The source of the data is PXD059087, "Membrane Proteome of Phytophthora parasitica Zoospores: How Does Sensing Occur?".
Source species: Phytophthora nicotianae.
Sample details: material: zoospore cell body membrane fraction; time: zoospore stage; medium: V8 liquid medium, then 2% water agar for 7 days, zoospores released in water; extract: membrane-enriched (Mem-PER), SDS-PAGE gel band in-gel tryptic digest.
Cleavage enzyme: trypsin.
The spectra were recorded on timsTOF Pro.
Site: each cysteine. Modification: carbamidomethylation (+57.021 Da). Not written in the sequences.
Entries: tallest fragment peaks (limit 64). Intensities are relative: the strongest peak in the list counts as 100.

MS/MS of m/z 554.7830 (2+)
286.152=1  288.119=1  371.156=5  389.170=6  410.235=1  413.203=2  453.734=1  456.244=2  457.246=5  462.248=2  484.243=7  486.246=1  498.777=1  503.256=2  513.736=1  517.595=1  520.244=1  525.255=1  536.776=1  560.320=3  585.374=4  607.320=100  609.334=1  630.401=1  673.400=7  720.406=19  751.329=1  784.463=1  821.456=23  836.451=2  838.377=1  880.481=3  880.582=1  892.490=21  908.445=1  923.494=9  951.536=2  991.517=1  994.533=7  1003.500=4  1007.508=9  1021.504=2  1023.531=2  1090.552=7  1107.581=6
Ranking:
  TDATLPFTSR - 99%
Chemical formula: C48H77N13O17 | Calculated monoisotopic mass: 1107.5560 Da | Share of listed intensity explained: 67% | Precursor neutral mass: 1107.551 Da | Residues the ladder does not order: P6-R10
Identified fragments: b3 (288.119), b4-H2O (371.156), b4 (389.170), b5-H2O (484.243), y5 (607.320), y6 (720.406), y7 (821.456), y8 (892.490), y9 (1007.508)